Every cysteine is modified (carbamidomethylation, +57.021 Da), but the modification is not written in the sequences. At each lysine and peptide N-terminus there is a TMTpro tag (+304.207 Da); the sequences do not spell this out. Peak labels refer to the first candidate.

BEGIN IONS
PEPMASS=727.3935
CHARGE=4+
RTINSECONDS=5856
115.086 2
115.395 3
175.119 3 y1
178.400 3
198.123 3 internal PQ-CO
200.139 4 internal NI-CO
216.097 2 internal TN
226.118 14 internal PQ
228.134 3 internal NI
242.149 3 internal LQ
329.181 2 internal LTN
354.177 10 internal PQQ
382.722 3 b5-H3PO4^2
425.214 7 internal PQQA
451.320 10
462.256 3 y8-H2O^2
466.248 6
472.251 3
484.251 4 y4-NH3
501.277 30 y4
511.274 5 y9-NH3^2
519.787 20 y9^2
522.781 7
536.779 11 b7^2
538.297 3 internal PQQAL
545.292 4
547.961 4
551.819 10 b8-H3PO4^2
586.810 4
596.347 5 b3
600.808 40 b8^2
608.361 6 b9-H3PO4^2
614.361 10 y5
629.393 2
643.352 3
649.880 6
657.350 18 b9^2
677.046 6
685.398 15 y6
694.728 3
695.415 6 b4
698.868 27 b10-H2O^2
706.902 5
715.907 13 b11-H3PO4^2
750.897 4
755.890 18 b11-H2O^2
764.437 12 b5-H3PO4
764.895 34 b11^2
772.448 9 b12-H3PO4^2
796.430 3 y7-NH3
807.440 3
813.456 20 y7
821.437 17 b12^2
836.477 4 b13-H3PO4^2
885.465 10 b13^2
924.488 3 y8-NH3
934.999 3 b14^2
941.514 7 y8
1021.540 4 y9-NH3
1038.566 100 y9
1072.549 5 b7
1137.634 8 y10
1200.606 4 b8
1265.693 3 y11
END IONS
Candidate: PGHVS[Phospho]PLQLTNIQVPQQALPTQR (prob. 0.99)
Chemical formula: C119[13C]7H210N35[15N]2O39P
Monoisotopic mass: 2905.5500 Da
Bonds covered: 15 of 22
Protein: MHC class II regulatory factor RFX1 (RFX1, P22670)
Position in protein: 155-177
Order not fixed by the main ion series: P1-H3, S5-L7, T10-N11, P20-Q22

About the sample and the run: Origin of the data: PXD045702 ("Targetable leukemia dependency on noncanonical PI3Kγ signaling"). Taxon: Homo sapiens. Sample conditions: extract: phosphopeptide enrichment (Fe-NTA). Digestion was done with trypsin. Acquisition: HCD on Orbitrap Fusion Lumos.